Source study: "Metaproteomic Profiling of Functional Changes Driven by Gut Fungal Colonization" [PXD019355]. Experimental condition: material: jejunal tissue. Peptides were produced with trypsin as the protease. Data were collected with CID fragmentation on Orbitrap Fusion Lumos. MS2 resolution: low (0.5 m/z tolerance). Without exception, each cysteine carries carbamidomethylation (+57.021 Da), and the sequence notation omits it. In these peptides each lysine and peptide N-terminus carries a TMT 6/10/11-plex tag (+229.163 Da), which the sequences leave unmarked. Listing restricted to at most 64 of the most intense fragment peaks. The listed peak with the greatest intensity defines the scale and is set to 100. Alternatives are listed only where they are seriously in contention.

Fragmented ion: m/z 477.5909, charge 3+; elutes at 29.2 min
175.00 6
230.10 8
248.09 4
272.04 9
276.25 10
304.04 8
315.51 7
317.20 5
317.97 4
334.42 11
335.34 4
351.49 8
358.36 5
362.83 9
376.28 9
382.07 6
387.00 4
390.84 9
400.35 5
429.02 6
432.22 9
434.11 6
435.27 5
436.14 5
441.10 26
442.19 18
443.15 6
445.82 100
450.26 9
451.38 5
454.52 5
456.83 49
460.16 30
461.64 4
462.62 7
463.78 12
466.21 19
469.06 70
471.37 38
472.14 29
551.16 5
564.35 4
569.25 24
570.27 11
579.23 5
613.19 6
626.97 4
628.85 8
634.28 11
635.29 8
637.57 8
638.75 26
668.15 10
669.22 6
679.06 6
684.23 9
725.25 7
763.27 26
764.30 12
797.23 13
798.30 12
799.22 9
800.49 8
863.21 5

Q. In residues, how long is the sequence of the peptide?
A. 9 residues.

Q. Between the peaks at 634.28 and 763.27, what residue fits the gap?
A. They sit 128.99 apart, and that matches glutamate (E) (residue mass 129.04).

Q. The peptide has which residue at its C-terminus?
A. Arginine, symbol R.

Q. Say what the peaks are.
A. y1 (175.00) | y2 (304.04) | y5++ (334.42) | b4++ (382.07) | y3 (441.10) | y4-H2O (551.16) | b7++ (564.35) | y4 (569.25) | y4 13C (570.27) | b8++ (628.85) | b3 (634.28) | y5 (668.15) | b4 (763.27) | b4 13C (764.30) | y6 (797.23)

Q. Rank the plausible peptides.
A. QLYEVQHER
Estimated probability: 99%